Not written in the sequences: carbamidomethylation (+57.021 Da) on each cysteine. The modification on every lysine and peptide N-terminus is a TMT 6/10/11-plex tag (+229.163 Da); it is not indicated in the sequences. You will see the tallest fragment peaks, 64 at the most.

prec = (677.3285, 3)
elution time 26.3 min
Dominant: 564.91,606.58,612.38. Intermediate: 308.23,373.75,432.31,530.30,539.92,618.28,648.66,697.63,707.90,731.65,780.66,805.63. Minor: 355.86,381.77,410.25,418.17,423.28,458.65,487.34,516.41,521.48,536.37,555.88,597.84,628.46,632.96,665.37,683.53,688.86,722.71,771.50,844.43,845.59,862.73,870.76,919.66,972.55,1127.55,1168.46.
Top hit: RIDFTPVS(ph)PAPS(ph)PTR [fairly high]
Monoisotopic mass: 2028.9638 Da | Bond coverage: 5 of 14 | Taxon: Homo sapiens | Residues whose order the peaks leave open: R1-T5, P6-V7, P9-A10, S12-R15
Peaks accounted for:
539.92	y4
805.63	y7
1168.46	y10
530.30	b7(2+)
697.63	b10(2+)
1127.55	b8-H3PO4
648.66	b10-H3PO4(2+)
780.66	b12-H3PO4(2+)

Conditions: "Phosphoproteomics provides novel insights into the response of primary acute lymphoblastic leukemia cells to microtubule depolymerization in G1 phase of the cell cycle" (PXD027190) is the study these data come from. Taxon: Homo sapiens. Experimental condition: strain: ALL-5 primary acute lymphoblastic leukemia cells; material: cells (G1 phase, elutriated); health: acute lymphoblastic leukemia; medium: Iscove's Modified Dulbecco's Medium with supplements; extract: phosphopeptide enriched (TiO2 and Fe-NTA). Digestion protease: trypsin. The mass spectrometer used for acquisition was Orbitrap Fusion Lumos. Low-resolution MS/MS; allow 0.5 m/z on fragment masses.